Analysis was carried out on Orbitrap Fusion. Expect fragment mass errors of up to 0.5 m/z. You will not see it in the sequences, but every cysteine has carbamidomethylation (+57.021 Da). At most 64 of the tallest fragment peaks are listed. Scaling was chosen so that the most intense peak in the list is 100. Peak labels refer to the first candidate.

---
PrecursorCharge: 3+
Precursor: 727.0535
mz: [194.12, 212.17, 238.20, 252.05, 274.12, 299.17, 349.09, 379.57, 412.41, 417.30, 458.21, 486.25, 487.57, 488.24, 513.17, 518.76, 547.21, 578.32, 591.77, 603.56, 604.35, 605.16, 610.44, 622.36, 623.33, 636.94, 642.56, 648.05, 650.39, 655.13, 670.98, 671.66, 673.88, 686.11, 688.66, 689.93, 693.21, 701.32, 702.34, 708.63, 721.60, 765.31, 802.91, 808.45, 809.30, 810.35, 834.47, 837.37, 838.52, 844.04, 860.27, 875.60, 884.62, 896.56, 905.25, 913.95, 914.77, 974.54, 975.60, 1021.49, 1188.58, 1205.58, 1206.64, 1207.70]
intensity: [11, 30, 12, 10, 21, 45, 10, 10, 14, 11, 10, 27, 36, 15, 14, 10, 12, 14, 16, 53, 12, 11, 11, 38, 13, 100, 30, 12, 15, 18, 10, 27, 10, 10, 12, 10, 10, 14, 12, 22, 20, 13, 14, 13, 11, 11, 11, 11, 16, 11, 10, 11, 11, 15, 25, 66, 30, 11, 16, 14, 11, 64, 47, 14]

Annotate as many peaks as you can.
194.12 y2-H2O, 212.17 y2, 299.17 y3, 412.41 y4, 603.56 y12++, 650.39 y6, 671.66 y13++, 701.32 b6, 708.63 b13++, 765.31 b14++, 808.45 y15++, 838.52 b7, 875.60 b16-H2O++, 884.62 b16++, 913.95 y17++, 974.54 b8, 975.60 b18-H2O++, 1021.49 y10, 1188.58 y12-NH3, 1205.58 y12, 1206.64 y12 isotope

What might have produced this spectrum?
{"DTK(+8)PNHHK(+8)PSSAVNHTISGK(+8)": "99%"}

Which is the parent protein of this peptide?
Protein Jumonji (JARID2, Q92833), residues 359 to 378.

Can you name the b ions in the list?
b6, b7, b8, b13, b14 and b16.

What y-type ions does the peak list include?
y2, y3, y4, y6, y10, y12, y13, y15 and y17.